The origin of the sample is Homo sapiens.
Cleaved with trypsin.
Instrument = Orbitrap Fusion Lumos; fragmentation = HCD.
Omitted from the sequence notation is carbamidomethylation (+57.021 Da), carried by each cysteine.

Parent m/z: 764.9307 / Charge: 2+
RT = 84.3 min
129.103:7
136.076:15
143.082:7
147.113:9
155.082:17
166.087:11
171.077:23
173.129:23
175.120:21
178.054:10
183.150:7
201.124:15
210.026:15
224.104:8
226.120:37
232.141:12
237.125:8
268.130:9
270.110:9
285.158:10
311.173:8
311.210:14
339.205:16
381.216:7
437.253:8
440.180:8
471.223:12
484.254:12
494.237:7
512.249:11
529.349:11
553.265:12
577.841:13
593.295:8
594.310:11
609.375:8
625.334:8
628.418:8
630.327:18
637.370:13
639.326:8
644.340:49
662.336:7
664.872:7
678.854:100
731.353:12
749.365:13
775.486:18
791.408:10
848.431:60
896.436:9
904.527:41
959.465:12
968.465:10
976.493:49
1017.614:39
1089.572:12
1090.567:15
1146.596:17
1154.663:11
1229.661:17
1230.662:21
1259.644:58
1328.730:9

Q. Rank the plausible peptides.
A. SLSSHLEFVGILAR
Conf.: very high

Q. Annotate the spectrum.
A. 173.129 (a2), 175.120 (y1), 201.124 (b2), 484.254 (a5), 494.237 (b5-H2O), 512.249 (b5), 529.349 (y5), 577.841 (y10 2+), 625.334 (b6), 628.418 (y6), 664.872 (y12 2+), 775.486 (y7), 904.527 (y8), 1017.614 (y9), 1154.663 (y10), 1328.730 (y12)

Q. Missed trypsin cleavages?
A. No missed cleavages.

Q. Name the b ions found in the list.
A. b2, b5 and b6.

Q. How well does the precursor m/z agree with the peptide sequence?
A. The calculated m/z comes out at 764.9277, for an error of +3.9 ppm.

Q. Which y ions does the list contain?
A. y1, y5, y6, y7, y8, y9, y10 and y12.